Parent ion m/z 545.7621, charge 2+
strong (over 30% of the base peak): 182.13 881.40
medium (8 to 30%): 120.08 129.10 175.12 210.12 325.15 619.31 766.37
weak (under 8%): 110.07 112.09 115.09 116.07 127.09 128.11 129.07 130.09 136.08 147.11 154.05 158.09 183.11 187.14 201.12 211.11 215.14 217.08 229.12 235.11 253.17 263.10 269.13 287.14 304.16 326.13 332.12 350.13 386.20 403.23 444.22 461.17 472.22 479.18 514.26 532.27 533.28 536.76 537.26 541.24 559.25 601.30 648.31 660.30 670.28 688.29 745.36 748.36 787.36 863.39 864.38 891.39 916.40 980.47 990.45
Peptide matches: {"FQPEGDLER": 0.95}
Theoretical neutral mass: 1089.5091 Da
Error: +0.5 ppm
Protein match: Patched domain-containing protein 4 (PTCHD4, Q6ZW05)
Observed mass: 1089.510 Da
Order taken from the database: F1-G5, D6-L7
Marked peaks:
* 175.12 = y1
* 120.08 = Imm-F
* 532.27 = y4
* 158.09 = y1-NH3
* 536.76 = p-H2O++
* 787.36 = b7
* 287.14 = y2-NH3
* 304.16 = y2
* 916.40 = b8
* 112.09 = Imm-R-NH3
* 559.25 = b5
* 541.24 = b5-H2O
* 514.26 = y4-H2O

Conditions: The sample comes from Homo sapiens. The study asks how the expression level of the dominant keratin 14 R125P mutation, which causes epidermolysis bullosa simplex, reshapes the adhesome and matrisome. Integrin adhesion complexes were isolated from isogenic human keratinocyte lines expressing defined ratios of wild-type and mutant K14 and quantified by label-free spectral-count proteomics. Sample conditions: material: integrin adhesion complexes from keratinocytes; time: 72 h culture; extract: DTBP-crosslinked integrin adhesion complex isolation, in-gel trypsin digestion. The digestion used trypsin. The instrument was Q Exactive HF.